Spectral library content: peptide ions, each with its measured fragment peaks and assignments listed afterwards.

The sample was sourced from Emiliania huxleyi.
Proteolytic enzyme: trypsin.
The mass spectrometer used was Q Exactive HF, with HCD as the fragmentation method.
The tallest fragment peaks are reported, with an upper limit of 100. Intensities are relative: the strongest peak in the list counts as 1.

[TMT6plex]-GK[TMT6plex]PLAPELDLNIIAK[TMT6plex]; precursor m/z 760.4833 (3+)
120.081 : 0.05 | 136.076 : 0.04 | 141.102 : 0.02 | 155.118 : 0.03 | 158.093 : 0.03 |
159.077 : 0.02 | 173.129 : 0.02 | 173.150 : 0.04 | 175.119 : 0.09 | 176.160 : 0.03 |
183.113 : 0.06 | 183.149 : 0.09 internal PL-CO | 186.153 : 0.05 | 188.160 : 0.06 | 197.129 : 0.02 |
199.071 : 0.03 | 199.108 : 0.08 internal PE-CO | 200.139 : 0.06 internal LN-CO | 201.124 : 0.07 internal LD-CO | 211.108 : 0.03 |
211.144 : 0.04 internal PL | 215.103 : 0.03 | 227.103 : 0.14 internal PE | 228.134 : 0.08 internal LN | 229.118 : 0.02 internal LD |
229.167 : 0.04 | 230.170 : 1.00 cleaved tag | 243.134 : 0.03 internal EL | 248.181 : 0.06 | 270.109 : 0.08 |
273.212 : 0.03 | 287.192 : 0.04 b1 | 294.182 : 0.03 | 301.208 : 0.05 | 308.731 : 0.10 |
313.244 : 0.04 | 315.260 : 0.09 | 322.729 : 0.09 b2 2+ | 340.187 : 0.05 internal PEL | 341.219 : 0.02 internal LNI |
343.254 : 0.13 | 357.258 : 0.03 | 372.245 : 0.08 | 375.235 : 0.07 | 376.276 : 0.51 y1 |
401.280 : 0.02 | 413.298 : 0.06 | 413.800 : 0.30 | 427.797 : 0.37 b4 2+ | 429.266 : 0.03 |
437.204 : 0.02 | 441.321 : 0.03 | 444.302 : 0.08 | 445.305 : 0.08 | 447.313 : 0.56 y2 |
449.318 : 0.23 | 455.214 : 0.11 internal PELD | 458.281 : 0.04 | 462.814 : 0.04 | 463.316 : 0.51 b5 2+ |
471.313 : 0.03 | 477.324 : 0.11 | 485.329 : 0.07 | 487.321 : 0.03 | 488.348 : 0.02 |
515.339 : 0.09 | 516.343 : 0.14 | 529.310 : 0.03 | 560.397 : 0.40 y3 | 560.788 : 0.03 |
562.366 : 0.10 | 576.363 : 0.30 b7 2+ | 586.377 : 0.07 | 606.367 : 0.04 | 616.455 : 0.08 a2 |
618.908 : 0.03 | 625.387 : 0.02 | 629.428 : 0.10 | 632.905 : 0.09 b8 2+ | 644.450 : 0.18 b2 |
644.832 : 0.03 | 647.438 : 0.03 | 653.836 : 0.03 | 673.482 : 0.13 y4 | 677.404 : 0.03 |
689.918 : 0.05 | 690.419 : 0.57 b9 2+ | 739.445 : 0.06 | 746.960 : 0.03 b10 2+ | 787.524 : 0.08 y5 |
792.430 : 0.03 | 803.983 : 0.09 b11 2+ | 826.591 : 0.05 a4 | 854.587 : 0.09 b4 | 872.442 : 0.02 |
897.629 : 0.07 a5 | 900.608 : 0.04 y6 | 904.441 : 0.05 | 925.624 : 0.17 b5 | 1405.650 : 0.02
Match confidence: confident

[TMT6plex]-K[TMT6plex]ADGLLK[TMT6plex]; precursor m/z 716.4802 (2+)
100.097 : 0.01 | 100.104 : 0.02 | 110.072 : 0.01 | 112.087 : 0.01 | 120.081 : 0.02 |
155.126 : 0.04 | 156.123 : 0.03 | 157.133 : 0.03 | 158.093 : 0.02 | 158.136 : 0.04 |
159.133 : 0.02 | 173.150 : 0.09 | 175.119 : 0.09 | 175.156 : 0.02 | 176.160 : 0.06 |
186.153 : 0.08 | 188.160 : 0.07 | 229.167 : 0.04 | 230.170 : 1.00 cleaved tag | 247.197 : 0.03 |
248.181 : 0.08 | 263.192 : 0.01 | 273.212 : 0.03 | 287.192 : 0.02 | 301.207 : 0.03 |
301.244 : 0.04 | 313.244 : 0.03 | 315.260 : 0.01 | 317.202 : 0.03 | 329.239 : 0.05 |
330.234 : 0.01 y4 2+ | 331.218 : 0.02 | 331.254 : 0.02 | 343.254 : 0.02 | 344.213 : 0.02 |
358.229 : 0.04 | 359.213 : 0.03 | 359.249 : 0.02 y1-NH3 | 372.245 : 0.01 | 375.273 : 0.02 |
376.276 : 0.29 y1 | 386.260 : 0.02 | 387.249 : 0.04 | 400.276 : 0.02 | 415.760 : 0.02 b4 2+ |
416.234 : 0.02 | 429.302 : 0.02 | 430.250 : 0.02 | 443.282 : 0.02 | 444.220 : 0.05 |
457.297 : 0.03 | 458.306 : 0.02 | 471.313 : 0.01 | 472.303 : 0.02 b5 2+ | 486.324 : 0.02 |
489.360 : 0.07 y2 | 505.298 : 0.01 | 514.319 : 0.02 | 528.335 : 0.02 | 528.845 : 0.01 b6 2+ |
530.321 : 0.01 | 544.329 : 0.01 | 546.281 : 0.01 | 559.433 : 0.05 a1 | 585.356 : 0.01 |
586.425 : 0.02 | 587.428 : 0.16 b1 | 599.373 : 0.01 | 602.444 : 0.01 y3 | 615.367 : 0.02 |
618.378 : 0.02 | 630.470 : 0.01 a2 | 637.416 : 0.01 | 637.914 : 0.02 | 638.417 : 0.02 |
638.919 : 0.02 | 639.421 : 0.02 | 658.464 : 0.05 b2 | 659.466 : 0.24 y4 | 675.491 : 0.02 |
688.475 : 0.01 | 707.473 : 0.02 prec-H2O 2+ | 772.490 : 0.02 | 773.492 : 0.22 b3 | 830.514 : 0.03 b4 |
845.531 : 0.04 y6 | 915.603 : 0.05 a5 | 943.598 : 0.06 b5 | 1028.687 : 0.02 a6 | 1056.683 : 0.04 b6 |
1074.693 : 0.02 | 1202.786 : 0.01 | 1273.825 : 0.02 | 1274.822 : 0.05 | 1276.833 : 0.05 |
1277.835 : 0.06
Match confidence: confident